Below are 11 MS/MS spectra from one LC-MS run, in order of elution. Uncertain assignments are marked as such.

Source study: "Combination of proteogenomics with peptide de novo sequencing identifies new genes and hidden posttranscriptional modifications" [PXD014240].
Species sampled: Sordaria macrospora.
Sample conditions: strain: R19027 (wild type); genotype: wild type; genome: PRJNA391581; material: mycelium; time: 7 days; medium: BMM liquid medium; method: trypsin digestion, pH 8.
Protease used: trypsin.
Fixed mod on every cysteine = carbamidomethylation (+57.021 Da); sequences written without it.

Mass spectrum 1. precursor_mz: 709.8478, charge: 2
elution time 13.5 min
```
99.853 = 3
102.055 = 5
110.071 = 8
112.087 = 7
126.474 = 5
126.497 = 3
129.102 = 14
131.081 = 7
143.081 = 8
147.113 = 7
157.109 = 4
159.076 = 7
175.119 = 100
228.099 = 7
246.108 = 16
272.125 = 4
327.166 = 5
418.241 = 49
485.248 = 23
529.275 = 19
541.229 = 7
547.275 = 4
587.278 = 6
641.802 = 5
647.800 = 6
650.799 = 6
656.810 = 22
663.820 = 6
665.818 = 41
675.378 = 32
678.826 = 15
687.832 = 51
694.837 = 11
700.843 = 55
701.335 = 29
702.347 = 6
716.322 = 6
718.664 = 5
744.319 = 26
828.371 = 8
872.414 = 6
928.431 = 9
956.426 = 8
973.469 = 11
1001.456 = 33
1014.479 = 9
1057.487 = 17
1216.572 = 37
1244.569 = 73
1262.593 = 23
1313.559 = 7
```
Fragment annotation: 102.06 Imm-E; 112.09 Imm-R-NH3; 131.08 a_2; 143.08 int. AA; 157.11 y_1-H2O; 159.08 b_2; 175.12 y_1; 228.10 b_3-H2O; 246.11 b_3; 327.17 b_4-H2O; 418.24 y_4; 529.28 y_5-H2O; 587.28 b_11^2+; 675.38 y_6; 700.84 precursor-H2O^2+; 701.34 precursor-NH3^2+; 716.32 a_7; 744.32 b_7; 872.41 b_8; 973.47 y_8; 1001.46 b_9; 1057.49 y_9-NH3; 1244.57 b_12
First choice: SASVTFEKETAAR with a sodium ion in place of a proton (+21.982 Da) (unlocalised)
Estimated confidence: 90%

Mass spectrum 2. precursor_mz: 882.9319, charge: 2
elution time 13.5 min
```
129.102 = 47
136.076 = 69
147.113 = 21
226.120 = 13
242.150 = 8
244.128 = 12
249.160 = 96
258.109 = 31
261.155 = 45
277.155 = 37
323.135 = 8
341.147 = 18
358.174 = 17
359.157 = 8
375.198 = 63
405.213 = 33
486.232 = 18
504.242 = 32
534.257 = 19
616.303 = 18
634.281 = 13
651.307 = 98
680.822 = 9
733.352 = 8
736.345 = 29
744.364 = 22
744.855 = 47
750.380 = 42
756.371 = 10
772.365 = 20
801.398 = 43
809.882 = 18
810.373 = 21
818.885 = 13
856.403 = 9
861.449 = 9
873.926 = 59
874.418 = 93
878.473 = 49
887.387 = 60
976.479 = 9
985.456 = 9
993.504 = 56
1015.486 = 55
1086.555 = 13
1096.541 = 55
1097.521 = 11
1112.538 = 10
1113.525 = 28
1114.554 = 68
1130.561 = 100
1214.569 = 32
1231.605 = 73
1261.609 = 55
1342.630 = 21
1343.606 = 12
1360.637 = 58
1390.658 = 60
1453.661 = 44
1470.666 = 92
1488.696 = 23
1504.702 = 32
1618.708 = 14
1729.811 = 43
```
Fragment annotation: 129.10 y_1-H2O; 136.08 Imm-Y; 147.11 y_1; 242.15 int. LQ; 244.13 y_2-NH3; 249.16 a_2; 258.11 int. QE; 261.16 y_2; 277.16 b_2; 341.15 int. QET-H2O; 358.17 y_3-NH3; 359.16 int. QET; 375.20 y_3; 405.21 b_3; 486.23 y_4-H2O; 504.24 y_4; 534.26 b_4; 616.30 y_10^2+; 634.28 y_5-NH3; 651.31 y_5; 680.82 y_11^2+; 733.35 y_6-NH3; 736.35 y_12-NH3^2+; 744.36 a_6; 744.86 y_12^2+; 750.38 y_6; 772.37 b_6; 801.40 y_13^2+; 809.88 b_13^2+; 861.45 y_7-NH3; 873.93 precursor-H2O^2+; 874.42 precursor-NH3^2+; 878.47 y_7; 887.39 b_7; 976.48 y_8-NH3; 993.50 y_8; 1015.49 b_8; 1086.56 a_9; 1096.54 b_9-H2O; 1097.52 b_9-NH3; 1112.54 y_9-H2O; 1113.53 y_9-NH3; 1114.55 b_9; 1130.56 y_9; 1214.57 y_10-NH3; 1231.61 y_10; 1261.61 b_10; 1342.63 y_11-H2O; 1343.61 y_11-NH3; 1360.64 y_11; 1390.66 b_11; 1488.70 y_12; 1504.70 b_12
First choice: YLQETHDKVFENNK
Estimated confidence: 99%
Intensity explained: 88%
Cleavage: one end was not made by the enzyme
Order not fixed by the main ion series: none

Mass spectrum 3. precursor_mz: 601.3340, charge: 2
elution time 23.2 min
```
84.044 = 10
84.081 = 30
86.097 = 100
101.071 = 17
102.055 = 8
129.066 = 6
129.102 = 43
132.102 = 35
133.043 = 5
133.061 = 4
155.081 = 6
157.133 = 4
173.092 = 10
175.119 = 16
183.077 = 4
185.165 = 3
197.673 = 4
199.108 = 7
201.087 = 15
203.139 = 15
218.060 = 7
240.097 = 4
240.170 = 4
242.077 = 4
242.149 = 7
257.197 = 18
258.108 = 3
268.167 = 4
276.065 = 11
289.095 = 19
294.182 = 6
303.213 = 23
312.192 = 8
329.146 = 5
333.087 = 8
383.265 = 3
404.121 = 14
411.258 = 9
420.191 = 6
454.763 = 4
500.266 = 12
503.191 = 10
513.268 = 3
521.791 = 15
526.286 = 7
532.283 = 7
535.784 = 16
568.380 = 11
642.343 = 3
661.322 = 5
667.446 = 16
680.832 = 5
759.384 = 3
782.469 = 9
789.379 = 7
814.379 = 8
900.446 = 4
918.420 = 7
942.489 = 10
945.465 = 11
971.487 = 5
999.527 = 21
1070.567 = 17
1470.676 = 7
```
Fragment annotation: 84.08 Imm-K-NH3; 86.10 Imm-L/I; 101.07 int. GA-CO; 129.07 int. GA; 132.10 y_1; 133.04 Imm-C(cam); 199.11 int. PT; 203.14 y_2; 218.06 int. CG; 240.17 b_2-NH3; 242.15 y_3-H2O; 257.20 b_2; 276.07 int. DC; 289.10 int. CGA; 294.18 int. PTI-H2O; 312.19 int. PTI; 333.09 int. DCG; 404.12 int. DCGA; 411.26 int. PTIV; 420.19 y_4; 500.27 b_9^2+; 526.29 int. PTIVD; 535.78 b_10^2+; 568.38 b_5; 667.45 b_6; 782.47 b_7; 945.47 y_9; 999.53 b_9; 1070.57 b_10
First choice: KKPTIVDCGAL
Estimated confidence: 99%
Intensity explained: 62%
Cleavage: one end was not made by the enzyme
Order not fixed by the main ion series: P3-I5, C8-G9

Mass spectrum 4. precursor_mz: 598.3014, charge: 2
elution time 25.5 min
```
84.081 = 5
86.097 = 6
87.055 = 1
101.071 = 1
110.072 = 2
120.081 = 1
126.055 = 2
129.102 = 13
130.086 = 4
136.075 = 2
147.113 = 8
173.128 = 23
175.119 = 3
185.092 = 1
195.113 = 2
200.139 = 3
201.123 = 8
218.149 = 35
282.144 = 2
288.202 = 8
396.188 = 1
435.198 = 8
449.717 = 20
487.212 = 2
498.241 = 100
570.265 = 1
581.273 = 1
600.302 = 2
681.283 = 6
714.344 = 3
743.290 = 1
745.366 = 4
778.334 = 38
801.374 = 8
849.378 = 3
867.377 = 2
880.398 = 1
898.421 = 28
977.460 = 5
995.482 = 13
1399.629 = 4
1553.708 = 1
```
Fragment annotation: 84.08 Imm-K-NH3; 86.10 Imm-L/I; 87.06 Imm-N; 129.10 y_1-H2O; 130.09 y_1-NH3; 147.11 y_1; 173.13 a_2; 185.09 int. PS; 195.11 int. PP; 200.14 y_2-H2O; 201.12 b_2; 218.15 y_2; 282.14 int. PPS; 396.19 int. PPSN; 449.72 y_9^2+; 487.21 y_5; 498.24 y_10^2+; 600.30 y_6; 714.34 y_7; 801.37 y_8; 898.42 y_9; 977.46 y_10-H2O; 995.48 y_10
First choice: SLPPSNLN(-17.03)GDAK
Estimated confidence: 65%
Competing matches: SLPPSN(-17.03)LNGDAK [5%]; something unlisted [30%]

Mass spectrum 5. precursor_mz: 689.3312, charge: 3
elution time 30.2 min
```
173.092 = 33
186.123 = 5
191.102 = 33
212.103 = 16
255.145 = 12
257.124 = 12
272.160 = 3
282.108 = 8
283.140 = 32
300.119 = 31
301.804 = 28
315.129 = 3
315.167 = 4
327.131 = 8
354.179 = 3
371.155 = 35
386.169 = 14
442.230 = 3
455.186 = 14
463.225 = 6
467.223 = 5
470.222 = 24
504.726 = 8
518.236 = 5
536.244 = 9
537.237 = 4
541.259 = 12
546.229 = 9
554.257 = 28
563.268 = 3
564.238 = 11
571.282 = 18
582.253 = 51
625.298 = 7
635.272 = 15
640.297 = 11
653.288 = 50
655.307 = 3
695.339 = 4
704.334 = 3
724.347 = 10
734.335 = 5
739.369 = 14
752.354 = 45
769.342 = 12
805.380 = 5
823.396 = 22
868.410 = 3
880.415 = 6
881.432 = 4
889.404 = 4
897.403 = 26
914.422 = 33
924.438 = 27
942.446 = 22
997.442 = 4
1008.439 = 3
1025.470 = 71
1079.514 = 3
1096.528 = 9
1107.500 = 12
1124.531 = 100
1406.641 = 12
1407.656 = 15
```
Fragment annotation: 173.09 y_2-H2O; 186.12 int. GK; 191.10 y_2; 212.10 int. PN; 257.12 b_3; 272.16 y_3-H2O; 282.11 int. PSD-H2O; 283.14 int. PGGA; 300.12 int. PSD; 315.13 int. GQE; 315.17 int. EGK; 327.13 int. PND; 371.16 int. APSD; 386.17 b_4; 455.19 int. PNDQ; 467.22 int. PGGAPS; 470.22 int. PSDAV; 504.73 b_10-NH3^2+; 541.26 int. PSDAVA; 554.26 b_6-NH3; 563.27 y_6; 571.28 b_6; 752.35 b_16^2+; 897.40 b_9; 924.44 y_11-H2O; 942.45 y_11; 1008.44 b_10-NH3; 1025.47 b_10; 1107.50 b_11-NH3; 1124.53 b_11; 1406.64 b_15; 1407.66 b_15 iso1
First choice: AGQEGKPNDQVPGGAPSDAVAT
Estimated confidence: 90%
Intensity explained: 65%
Cleavage: one end was not made by the enzyme
Order not fixed by the main ion series: A1-Q3, G5-K6, P7-D9, P12-A15, S17-V20, A21-T22

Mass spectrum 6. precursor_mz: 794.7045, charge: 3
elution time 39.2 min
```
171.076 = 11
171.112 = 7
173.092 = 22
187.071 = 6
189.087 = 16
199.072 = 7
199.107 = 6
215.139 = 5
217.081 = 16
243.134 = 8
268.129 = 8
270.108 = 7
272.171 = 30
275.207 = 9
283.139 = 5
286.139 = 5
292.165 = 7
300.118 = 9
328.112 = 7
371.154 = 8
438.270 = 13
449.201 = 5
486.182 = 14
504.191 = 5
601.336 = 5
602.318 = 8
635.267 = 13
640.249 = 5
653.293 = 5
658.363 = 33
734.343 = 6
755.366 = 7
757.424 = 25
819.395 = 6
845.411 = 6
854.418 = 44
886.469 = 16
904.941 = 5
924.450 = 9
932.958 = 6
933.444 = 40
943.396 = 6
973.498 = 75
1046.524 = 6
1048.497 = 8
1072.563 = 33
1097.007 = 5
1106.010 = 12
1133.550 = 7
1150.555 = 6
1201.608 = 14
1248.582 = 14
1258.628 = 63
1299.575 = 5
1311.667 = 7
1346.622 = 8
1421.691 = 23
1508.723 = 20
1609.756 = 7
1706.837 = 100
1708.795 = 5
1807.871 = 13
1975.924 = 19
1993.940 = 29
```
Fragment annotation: 171.08 int. TS-H2O; 171.11 int. TP-CO; 173.09 b_2; 187.07 int. EG; 189.09 int. TS; 199.07 int. TN(+0.98)-H2O; 199.11 int. TP; 217.08 int. TN(+0.98); 268.13 int. PTS-H2O; 270.11 b_3-H2O; 275.21 y_2; 286.14 int. PTS; 292.17 int. YK; 371.15 b_4-H2O; 438.27 y_3; 449.20 int. PTSY; 601.34 y_4; 635.27 int. PTSYGE; 757.42 y_6; 845.41 y_15-NH3^2+; 886.47 y_7; 932.96 y_17^2+; 943.40 b_10-H2O; 973.50 y_8; 1072.56 y_9; 1201.61 y_10; 1258.63 y_11; 1421.69 y_12; 1508.72 y_13; 1706.84 y_15; 1807.87 y_16; 1975.92 y_18-H2O; 1993.94 y_18
First choice: ATN(+0.98)TEGTPTSYGEVSEVGYYKK
Estimated confidence: 45%
Competing matches: something unlisted [55%]

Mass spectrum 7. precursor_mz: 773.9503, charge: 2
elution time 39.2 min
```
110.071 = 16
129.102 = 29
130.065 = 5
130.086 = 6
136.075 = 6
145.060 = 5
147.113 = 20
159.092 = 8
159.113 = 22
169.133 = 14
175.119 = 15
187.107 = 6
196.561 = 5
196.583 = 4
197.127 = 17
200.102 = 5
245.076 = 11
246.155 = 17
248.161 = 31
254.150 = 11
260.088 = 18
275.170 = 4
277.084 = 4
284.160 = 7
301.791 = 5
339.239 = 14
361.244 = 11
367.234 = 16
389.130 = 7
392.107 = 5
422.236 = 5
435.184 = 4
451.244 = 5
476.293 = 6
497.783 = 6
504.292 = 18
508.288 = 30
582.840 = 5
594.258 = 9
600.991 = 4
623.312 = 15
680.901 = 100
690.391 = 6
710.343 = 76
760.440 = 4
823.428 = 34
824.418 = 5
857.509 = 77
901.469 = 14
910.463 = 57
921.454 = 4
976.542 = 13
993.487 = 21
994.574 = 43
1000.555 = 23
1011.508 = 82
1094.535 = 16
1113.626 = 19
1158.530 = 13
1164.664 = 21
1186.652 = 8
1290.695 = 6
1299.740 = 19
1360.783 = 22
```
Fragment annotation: 110.07 Imm-H; 129.10 y_1-H2O; 130.09 y_1-NH3; 147.11 y_1; 159.11 a_2; 187.11 b_2; 248.16 y_2; 254.15 int. PVG; 284.16 b_3; 361.24 y_3; 367.23 int. PVGI; 422.24 b_5-H2O; 497.78 y_9^2+; 504.29 int. PVGIH; 582.84 y_11^2+; 680.90 y_13^2+; 690.39 b_7; 857.51 y_8; 994.57 y_9; 1164.66 y_11; 1186.65 b_12; 1299.74 b_13; 1360.78 y_13
First choice: SVPVGIHPSNVVITK
Estimated confidence: 99%
Intensity explained: 45%
Cleavage: one end was not made by the enzyme
Order not fixed by the main ion series: S1-V2, G5-I6, P8-V12

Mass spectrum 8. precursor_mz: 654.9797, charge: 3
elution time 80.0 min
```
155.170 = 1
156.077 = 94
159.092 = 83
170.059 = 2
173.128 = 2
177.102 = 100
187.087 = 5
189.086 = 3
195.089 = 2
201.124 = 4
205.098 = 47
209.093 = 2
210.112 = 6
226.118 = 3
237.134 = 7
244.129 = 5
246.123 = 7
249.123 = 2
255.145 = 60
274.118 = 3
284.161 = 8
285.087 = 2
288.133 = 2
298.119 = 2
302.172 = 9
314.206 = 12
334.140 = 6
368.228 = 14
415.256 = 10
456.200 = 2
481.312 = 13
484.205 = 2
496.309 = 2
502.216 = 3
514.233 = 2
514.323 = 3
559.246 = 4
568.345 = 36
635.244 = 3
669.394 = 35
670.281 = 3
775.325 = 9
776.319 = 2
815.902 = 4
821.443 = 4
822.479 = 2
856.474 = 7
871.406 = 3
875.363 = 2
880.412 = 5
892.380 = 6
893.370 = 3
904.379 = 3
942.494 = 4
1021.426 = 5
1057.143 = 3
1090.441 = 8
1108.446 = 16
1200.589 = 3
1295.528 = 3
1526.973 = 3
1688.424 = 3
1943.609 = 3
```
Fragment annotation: 156.08 y_1; 159.09 Imm-W; 173.13 int. SL-CO; 177.10 a_2; 187.09 b_2-H2O; 189.09 int. TS; 201.12 int. SL; 205.10 b_2; 237.13 y_2-H2O; 244.13 int. DK; 246.12 int. SW-CO; 255.15 y_2; 274.12 int. SW; 284.16 int. TSL-H2O; 288.13 int. WT; 302.17 int. TSL; 314.21 int. SLI; 334.14 b_3; 368.23 y_3; 415.26 int. TSLI; 481.31 y_4; 502.22 int. DKEE; 568.35 y_5; 635.24 b_5; 669.39 y_6; 871.41 y_14-NH3^2+; 875.36 b_7-NH3; 892.38 b_7; 942.49 y_8; 1021.43 b_8; 1090.44 b_9-H2O; 1108.45 b_9; 1200.59 y_10
First choice: GFEWDKEESWTSLIVH
Estimated confidence: 99%
Intensity explained: 87%
Cleavage: one end was not made by the enzyme
Order not fixed by the main ion series: G1-F2, W4-D5

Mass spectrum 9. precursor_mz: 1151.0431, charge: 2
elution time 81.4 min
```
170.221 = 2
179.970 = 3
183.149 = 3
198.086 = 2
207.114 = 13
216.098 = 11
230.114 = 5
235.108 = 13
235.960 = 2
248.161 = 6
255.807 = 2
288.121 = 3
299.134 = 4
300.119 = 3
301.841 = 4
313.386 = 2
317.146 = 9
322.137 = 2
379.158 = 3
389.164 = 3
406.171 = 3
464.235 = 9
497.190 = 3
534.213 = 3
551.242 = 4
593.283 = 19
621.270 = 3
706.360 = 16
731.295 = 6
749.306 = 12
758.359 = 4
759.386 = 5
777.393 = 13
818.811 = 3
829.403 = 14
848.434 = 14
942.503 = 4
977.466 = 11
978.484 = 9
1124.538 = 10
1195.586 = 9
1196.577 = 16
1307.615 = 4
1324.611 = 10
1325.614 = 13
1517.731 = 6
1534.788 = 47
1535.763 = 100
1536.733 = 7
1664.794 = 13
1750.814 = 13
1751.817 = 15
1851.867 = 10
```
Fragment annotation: 198.09 int. SQ-H2O; 207.11 a_2; 216.10 int. SQ; 230.11 int. QT; 235.11 b_2; 248.16 y_2; 299.13 int. SQT-H2O; 317.15 int. SQT; 322.14 b_3; 379.16 int. YSQ; 464.24 y_4; 534.21 b_5-NH3; 551.24 b_5; 593.28 y_5; 706.36 y_6; 749.31 b_7-H2O; 759.39 y_7-H2O; 777.39 y_7; 848.43 y_8; 977.47 b_9; 1124.54 y_10; 1195.59 y_11; 1307.62 y_12-NH3; 1324.61 b_12; 1325.61 b_12 iso1; 1517.73 y_14-NH3; 1534.79 y_14; 1750.81 y_16; 1751.82 y_16 iso1; 1851.87 y_17
First choice: AYSQTSEPIEAFEAAIETDTK
Estimated confidence: 99%
Intensity explained: 59%
Cleavage: one end was not made by the enzyme
Order not fixed by the main ion series: A1-Y2, S6-E7, P8-I9, T18-D19, T20-K21

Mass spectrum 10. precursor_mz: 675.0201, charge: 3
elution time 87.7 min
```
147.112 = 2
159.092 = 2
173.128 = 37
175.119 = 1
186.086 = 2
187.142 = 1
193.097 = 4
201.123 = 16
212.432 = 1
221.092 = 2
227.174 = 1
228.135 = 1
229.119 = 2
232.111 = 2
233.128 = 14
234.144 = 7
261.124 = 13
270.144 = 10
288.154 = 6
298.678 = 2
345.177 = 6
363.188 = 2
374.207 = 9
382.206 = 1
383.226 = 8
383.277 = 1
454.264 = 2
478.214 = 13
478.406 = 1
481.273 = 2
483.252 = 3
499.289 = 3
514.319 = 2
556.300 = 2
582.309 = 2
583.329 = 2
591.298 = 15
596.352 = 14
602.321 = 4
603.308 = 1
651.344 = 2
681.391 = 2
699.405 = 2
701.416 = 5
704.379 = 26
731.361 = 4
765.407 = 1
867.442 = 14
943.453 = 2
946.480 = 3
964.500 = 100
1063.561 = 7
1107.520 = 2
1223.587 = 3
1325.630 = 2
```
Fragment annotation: 147.11 y_1; 173.13 a_2; 186.09 int. NA; 201.12 b_2; 227.17 int. IL; 228.14 int. LN; 229.12 int. LD; 233.13 int. PY-CO; 234.14 y_2; 261.12 int. PY; 270.14 b_3-H2O; 288.15 b_3; 345.18 y_3-H2O; 363.19 y_3; 374.21 int. PYL; 383.23 b_4-H2O; 478.21 y_4; 514.32 b_5; 591.30 y_5; 681.39 b_7-H2O; 699.41 b_7; 704.38 y_6; 731.36 int. PYLLDE; 867.44 y_7; 943.45 b_9-NH3; 946.48 y_8-H2O; 964.50 y_8; 1063.56 y_9; 1223.59 y_10
First choice: SLSILNATCVPYLLDESK
Estimated confidence: 99%
Intensity explained: 83%
Cleavage: one end was not made by the enzyme
Order not fixed by the main ion series: S1-L2, N6-A7

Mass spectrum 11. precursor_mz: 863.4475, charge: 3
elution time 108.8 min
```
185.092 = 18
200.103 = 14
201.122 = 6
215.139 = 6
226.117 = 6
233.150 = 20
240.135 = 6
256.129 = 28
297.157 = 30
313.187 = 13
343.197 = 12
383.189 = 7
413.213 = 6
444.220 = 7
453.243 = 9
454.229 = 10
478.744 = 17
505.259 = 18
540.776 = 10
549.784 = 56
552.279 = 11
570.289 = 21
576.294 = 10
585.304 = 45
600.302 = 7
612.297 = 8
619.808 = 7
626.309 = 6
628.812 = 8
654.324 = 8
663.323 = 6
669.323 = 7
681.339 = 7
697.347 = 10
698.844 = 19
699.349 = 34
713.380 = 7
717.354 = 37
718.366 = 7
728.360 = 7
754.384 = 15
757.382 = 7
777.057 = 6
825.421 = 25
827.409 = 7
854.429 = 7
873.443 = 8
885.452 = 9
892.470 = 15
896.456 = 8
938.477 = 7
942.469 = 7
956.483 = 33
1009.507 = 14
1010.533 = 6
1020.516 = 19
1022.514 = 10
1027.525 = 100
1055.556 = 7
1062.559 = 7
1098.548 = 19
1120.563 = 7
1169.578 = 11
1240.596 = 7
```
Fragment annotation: 185.09 b_2-H2O; 200.10 int. AQ; 201.12 int. SL; 215.14 y_2-H2O; 233.15 y_2; 240.14 int. APA; 256.13 b_3-H2O; 297.16 int. PAQ; 313.19 int. LAQ; 343.20 y_3-H2O; 453.24 int. PAAAAA; 552.28 b_6-H2O; 570.29 b_6; 699.35 b_7-H2O; 717.35 b_7; 885.45 b_9; 938.48 b_10-H2O; 956.48 b_10; 1009.51 b_11-H2O; 1027.53 b_11; 1098.55 b_12; 1169.58 b_13
First choice: TTAPAQFPAAAAASSAVGSVEASLAQIT
Estimated confidence: 90%
Intensity explained: 49%
Cleavage: one end was not made by the enzyme
Order not fixed by the main ion series: T1-Q6, P8-A9, S14-Q26, I27-T28